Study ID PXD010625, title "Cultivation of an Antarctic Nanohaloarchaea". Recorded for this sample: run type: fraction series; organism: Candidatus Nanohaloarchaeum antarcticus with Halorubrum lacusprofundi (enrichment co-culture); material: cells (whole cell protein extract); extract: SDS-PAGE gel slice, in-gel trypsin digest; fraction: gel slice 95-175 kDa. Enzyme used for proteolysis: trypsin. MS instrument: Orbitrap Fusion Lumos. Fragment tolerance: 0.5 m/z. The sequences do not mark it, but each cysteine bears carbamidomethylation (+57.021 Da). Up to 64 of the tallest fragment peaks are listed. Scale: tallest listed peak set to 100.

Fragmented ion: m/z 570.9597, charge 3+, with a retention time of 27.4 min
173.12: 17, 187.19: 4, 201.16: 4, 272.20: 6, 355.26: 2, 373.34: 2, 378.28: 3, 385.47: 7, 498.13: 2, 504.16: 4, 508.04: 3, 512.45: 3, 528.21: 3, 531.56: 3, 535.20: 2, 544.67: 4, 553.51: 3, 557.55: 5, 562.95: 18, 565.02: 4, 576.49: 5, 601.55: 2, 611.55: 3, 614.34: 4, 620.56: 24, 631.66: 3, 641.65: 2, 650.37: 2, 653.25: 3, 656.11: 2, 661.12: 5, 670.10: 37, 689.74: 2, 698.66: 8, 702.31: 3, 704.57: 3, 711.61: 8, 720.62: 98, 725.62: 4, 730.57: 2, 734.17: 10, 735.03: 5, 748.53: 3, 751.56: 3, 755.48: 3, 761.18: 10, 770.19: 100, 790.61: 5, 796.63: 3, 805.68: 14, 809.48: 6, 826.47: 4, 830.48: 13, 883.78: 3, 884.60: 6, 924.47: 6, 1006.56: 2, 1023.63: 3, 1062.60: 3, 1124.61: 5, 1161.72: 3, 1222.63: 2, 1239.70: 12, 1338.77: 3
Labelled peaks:
m/z 378.28: y4
m/z 809.48: y7 +RFQ
m/z 924.47: y8 +D
m/z 1023.63: y9 +V
m/z 512.45: y9++
m/z 1124.61: y10 +T
m/z 562.95: y10++
m/z 1239.70: y11 +D
m/z 620.56: y11++
m/z 1338.77: y12 +V
m/z 670.10: y12++
m/z 720.62: y13++ +T
m/z 770.19: y14++ +V
m/z 805.68: y15++ +A
m/z 173.12: b2 +TA
m/z 272.20: b3 +V
m/z 373.34: b4 +T
m/z 1006.56: y9-NH3
m/z 1222.63: y11-NH3
m/z 711.61: y13-H2O++
m/z 761.18: y14-H2O++
m/z 355.26: b4-H2O
ID: TAVTVDTVDRFQGSSK 99%
Modifications: none
Calculated mass: 1709.8584 Da
Error: -0.7 ppm
Intensity explained: 70%
Bond coverage: 10 of 15
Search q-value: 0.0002